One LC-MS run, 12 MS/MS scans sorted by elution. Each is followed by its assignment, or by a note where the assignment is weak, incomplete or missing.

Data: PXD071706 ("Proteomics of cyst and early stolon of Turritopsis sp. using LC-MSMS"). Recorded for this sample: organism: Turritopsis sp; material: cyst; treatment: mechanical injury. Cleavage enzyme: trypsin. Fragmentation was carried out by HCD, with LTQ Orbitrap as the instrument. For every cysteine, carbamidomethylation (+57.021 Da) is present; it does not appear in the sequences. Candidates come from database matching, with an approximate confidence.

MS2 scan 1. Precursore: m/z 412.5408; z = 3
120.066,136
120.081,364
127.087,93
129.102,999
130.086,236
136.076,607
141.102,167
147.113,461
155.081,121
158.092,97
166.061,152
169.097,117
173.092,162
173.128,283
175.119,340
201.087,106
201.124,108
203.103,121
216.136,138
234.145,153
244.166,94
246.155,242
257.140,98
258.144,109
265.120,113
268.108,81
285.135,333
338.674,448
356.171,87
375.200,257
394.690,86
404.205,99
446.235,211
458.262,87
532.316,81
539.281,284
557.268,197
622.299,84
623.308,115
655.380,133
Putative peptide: SKELSDQAEAR as its M+2 isotope
Certainty: firm
Identified fragments: 175.119 (y1); 246.155 (y2); 375.200 (y3); 446.235 (y4); 216.136 (b2); 173.092 (b3^2+); 458.262 (b4); 394.690 (b7^2+); 158.092 (y1-NH3); 557.268 (y5-NH3)

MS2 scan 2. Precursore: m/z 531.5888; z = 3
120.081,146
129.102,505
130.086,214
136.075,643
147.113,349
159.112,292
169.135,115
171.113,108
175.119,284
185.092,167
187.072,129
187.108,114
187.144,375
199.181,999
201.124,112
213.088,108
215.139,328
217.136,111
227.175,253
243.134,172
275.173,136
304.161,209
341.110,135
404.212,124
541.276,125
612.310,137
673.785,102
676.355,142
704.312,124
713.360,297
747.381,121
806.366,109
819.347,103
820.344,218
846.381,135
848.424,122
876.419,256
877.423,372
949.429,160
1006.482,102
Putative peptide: LIEDDEYTAHEGAK as its M+2 isotope
Certainty: firm
Identified fragments: 147.113 (y1); 275.173 (y3); 404.212 (y4); 541.276 (y5); 612.310 (y6); 713.360 (y7); 876.419 (y8); 227.175 (b2); 129.102 (y1-H2O); 130.086 (y1-NH3); 201.124 (y2-NH3); 673.785 (y12-H2O^2+); 199.181 (a2); 187.072 (int EG); 215.139 (int IE-CO); 243.134 (int IE); 136.075 (Imm-Y); 877.423 (y8 M+1)

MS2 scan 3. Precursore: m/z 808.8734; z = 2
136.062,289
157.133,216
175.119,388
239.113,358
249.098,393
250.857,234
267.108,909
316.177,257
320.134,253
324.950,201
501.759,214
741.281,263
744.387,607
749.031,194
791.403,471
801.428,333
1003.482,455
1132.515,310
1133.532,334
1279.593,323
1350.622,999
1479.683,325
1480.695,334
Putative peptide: HEAFQ(deam)ADISAQQDR
Certainty: good
Identified fragments: 175.119 (y1); 1003.482 (y9); 1132.515 (y10); 1279.593 (y11); 1350.622 (y12); 1479.683 (y13); 267.108 (b2); 249.098 (b2-H2O); 320.134 (b3-H2O); 239.113 (a2); 1480.695 (y13 M+1)

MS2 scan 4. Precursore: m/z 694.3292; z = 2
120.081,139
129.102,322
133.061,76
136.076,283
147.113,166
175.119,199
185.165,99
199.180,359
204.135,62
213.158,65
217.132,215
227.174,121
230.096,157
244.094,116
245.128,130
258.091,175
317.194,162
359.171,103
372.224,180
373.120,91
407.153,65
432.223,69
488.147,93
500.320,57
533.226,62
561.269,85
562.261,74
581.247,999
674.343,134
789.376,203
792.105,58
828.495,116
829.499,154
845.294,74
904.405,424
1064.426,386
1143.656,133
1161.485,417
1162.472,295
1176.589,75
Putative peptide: no confident match

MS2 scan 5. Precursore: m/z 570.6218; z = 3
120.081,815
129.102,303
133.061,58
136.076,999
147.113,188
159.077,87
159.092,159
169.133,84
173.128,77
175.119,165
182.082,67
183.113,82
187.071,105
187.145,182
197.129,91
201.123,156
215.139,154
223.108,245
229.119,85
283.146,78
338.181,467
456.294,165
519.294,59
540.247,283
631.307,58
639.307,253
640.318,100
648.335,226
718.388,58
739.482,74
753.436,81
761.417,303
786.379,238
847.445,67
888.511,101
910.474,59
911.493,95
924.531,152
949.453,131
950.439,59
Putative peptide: KPTSAYIYFVSDYR
Certainty: firm
Identified fragments: 175.119 (y1); 338.181 (y2); 540.247 (y4); 639.307 (y5); 786.379 (y6); 949.453 (y7); 648.335 (b6); 761.417 (b7); 631.307 (b6-NH3); 159.077 (int SA); 120.081 (Imm-F); 136.076 (Imm-Y)

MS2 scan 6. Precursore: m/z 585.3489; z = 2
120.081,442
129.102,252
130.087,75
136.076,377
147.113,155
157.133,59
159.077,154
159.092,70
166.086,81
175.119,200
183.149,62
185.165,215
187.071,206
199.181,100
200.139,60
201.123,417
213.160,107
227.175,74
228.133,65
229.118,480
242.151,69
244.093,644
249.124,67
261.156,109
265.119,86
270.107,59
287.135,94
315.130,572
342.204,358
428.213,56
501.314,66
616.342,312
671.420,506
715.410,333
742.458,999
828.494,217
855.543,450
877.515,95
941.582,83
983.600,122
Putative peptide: DLLLVGANLNK
Certainty: firm
Identified fragments: 147.113 (y1); 261.156 (y2); 616.342 (y6); 715.410 (y7); 828.494 (y8); 941.582 (y9); 229.118 (b2); 342.204 (b3); 129.102 (y1-H2O); 130.087 (y1-NH3); 201.123 (a2); 228.133 (int VGA)

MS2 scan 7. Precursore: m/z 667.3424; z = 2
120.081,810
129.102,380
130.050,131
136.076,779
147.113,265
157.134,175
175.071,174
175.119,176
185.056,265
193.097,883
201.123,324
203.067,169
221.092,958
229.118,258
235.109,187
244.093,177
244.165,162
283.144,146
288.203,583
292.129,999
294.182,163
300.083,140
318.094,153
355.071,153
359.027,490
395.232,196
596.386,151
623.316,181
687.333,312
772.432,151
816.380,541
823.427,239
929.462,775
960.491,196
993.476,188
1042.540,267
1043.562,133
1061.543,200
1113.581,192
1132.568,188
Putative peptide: no peptide assigned

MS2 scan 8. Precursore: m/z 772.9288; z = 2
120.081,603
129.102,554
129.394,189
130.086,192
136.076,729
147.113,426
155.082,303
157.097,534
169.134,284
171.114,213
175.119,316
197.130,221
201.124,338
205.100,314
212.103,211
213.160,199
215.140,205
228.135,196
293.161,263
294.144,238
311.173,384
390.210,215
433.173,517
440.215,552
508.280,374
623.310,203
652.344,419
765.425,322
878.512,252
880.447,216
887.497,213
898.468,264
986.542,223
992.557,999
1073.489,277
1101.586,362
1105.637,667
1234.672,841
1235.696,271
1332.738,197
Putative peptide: NPVEINLLYVQSR
Certainty: firm
Identified fragments: 175.119 (y1); 390.210 (y3); 652.344 (y5); 765.425 (y6); 878.512 (y7); 992.557 (y8); 1105.637 (y9); 1234.672 (y10); 212.103 (b2); 311.173 (b3); 440.215 (b4); 293.161 (b3-H2O); 294.144 (b3-NH3); 169.134 (int PV-CO); 197.130 (int PV); 228.135 (int IN); 136.076 (Imm-Y)

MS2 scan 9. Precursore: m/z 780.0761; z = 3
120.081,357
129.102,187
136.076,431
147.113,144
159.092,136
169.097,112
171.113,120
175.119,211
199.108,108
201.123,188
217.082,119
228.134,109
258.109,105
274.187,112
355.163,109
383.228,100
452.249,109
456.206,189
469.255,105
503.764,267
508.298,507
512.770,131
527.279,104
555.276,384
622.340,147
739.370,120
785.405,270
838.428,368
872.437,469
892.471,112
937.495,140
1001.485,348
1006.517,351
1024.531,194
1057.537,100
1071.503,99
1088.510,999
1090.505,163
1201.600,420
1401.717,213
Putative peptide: no peptide assigned

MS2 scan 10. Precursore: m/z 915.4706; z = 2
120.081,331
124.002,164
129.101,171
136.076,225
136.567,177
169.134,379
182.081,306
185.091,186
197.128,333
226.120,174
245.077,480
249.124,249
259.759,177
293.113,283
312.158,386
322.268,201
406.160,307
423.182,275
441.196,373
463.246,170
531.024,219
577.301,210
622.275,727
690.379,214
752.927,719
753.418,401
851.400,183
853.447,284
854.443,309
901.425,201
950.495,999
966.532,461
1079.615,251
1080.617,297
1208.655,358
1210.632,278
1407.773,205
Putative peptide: KGYEVLYLIEPVDEY
Certainty: firm
Identified fragments: 182.081 (y1); 622.275 (y5); 577.301 (b5); 690.379 (b6); 853.447 (b7); 966.532 (b8); 1079.615 (b9); 1208.655 (b10); 293.113 (y2-H2O); 312.158 (int PVD); 441.196 (int EPVD); 136.076 (Imm-Y); 854.443 (b7 M+1); 1080.617 (b9 M+1)

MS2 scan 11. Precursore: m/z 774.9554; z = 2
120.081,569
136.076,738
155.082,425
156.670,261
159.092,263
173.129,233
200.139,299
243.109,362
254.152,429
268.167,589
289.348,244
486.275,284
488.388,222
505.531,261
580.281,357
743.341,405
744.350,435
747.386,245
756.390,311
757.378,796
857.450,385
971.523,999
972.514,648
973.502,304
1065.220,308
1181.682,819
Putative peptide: VPGLPIPVENMILR as its M+1 isotope
Certainty: tentative
Identified fragments: 971.523 (y8); 486.275 (y8^2+); 1181.682 (y10); 254.152 (b3); 857.450 (y7-NH3); 268.167 (int PGL)

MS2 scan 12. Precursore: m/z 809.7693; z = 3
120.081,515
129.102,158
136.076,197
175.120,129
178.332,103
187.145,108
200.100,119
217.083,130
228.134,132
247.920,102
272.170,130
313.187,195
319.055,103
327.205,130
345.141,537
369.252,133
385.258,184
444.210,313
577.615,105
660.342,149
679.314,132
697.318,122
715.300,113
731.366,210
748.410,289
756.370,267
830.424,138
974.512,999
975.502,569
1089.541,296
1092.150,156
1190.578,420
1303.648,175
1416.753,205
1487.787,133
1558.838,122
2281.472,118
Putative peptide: none found